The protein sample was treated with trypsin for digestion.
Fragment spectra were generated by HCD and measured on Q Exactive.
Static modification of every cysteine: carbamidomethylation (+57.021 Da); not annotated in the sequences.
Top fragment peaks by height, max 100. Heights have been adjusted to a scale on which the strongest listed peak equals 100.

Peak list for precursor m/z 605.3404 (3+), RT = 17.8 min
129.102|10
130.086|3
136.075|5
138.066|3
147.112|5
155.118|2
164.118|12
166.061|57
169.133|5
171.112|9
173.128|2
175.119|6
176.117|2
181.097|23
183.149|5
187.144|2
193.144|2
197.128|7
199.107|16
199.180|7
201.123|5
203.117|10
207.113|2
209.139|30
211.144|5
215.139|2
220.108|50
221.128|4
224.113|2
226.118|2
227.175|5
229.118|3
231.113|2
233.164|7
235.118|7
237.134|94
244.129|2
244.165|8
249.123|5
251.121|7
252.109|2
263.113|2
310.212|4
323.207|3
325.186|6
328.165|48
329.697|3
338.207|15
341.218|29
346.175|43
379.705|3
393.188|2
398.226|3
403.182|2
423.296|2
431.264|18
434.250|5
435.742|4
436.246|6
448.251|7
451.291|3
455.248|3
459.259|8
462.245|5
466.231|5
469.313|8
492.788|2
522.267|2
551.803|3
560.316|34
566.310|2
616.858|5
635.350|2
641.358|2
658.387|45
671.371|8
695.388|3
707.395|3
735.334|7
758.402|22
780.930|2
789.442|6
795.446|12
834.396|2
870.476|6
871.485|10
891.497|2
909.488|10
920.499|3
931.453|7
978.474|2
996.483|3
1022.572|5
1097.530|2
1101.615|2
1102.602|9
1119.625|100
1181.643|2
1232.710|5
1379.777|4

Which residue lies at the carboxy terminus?
That is arginine (R).

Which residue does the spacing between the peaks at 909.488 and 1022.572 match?
Measured gap 113.084 versus residue mass 113.084: a match to leucine or isoleucine (L/I).

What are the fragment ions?
175.119 y1+, 209.139 a2+, 237.134 b2+, 325.186 internal PLN, 328.165 internal PTF-H2O, 329.697 y6++, 346.175 internal PTF, 398.226 y7++, 448.251 y4+, 455.248 y8++, 459.259 internal PTFI, 462.245 internal PLNH, 551.803 y10-NH3++, 560.316 y10++, 616.858 y11++, 641.358 y6-NH3+, 658.387 y6+, 695.388 b6+, 780.930 y14-NH3++, 789.442 y14++, 795.446 y7+, 909.488 y8+, 1022.572 y9+, 1101.615 y10-H2O+, 1102.602 y10-NH3+, 1119.625 y10+, 1232.710 y11+, 1379.777 y12+

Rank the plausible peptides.
VHPTFIPLNHPLSSVR
Confidence: near certain, 99%

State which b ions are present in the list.
b2 and b6.

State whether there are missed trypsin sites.
No site was missed.

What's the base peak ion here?
The annotation at m/z 1119.625 is y10+, which stands for the last 10 residues (PLNHPLSSVR), charge 1+.

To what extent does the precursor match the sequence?
Against the calculated m/z of 605.3406, the error is -0.3 ppm.